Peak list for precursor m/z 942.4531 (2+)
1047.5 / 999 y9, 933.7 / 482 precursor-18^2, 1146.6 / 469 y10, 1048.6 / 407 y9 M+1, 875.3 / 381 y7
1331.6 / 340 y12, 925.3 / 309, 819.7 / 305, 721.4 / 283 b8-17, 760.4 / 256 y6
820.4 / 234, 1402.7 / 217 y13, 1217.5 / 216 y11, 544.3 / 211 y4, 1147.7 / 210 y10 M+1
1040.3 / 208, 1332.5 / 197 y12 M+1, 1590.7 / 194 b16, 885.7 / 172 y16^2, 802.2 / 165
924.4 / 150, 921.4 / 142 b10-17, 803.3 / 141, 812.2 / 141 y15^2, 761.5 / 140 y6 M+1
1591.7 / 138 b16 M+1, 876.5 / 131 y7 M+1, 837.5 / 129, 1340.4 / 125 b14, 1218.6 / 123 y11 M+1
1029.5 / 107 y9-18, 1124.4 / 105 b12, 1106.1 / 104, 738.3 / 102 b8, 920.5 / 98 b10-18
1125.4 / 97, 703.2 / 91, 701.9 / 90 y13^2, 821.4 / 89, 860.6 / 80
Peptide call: GGFGYANAVTADTDHIFK
Match confidence: almost certain, 99%
Modifications: none
Molecular formula: C85H122N22O27
Precursor error: +3.5 ppm
Cleavages seen: 11 of 17

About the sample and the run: The study covers Bathymodiolus thermophilus and Bathymodiolus azoricus. Sample conditions: material: gill tissue. Digestion of the proteins employed trypsin. Low-resolution MS/MS; allow 0.5 m/z on fragment masses.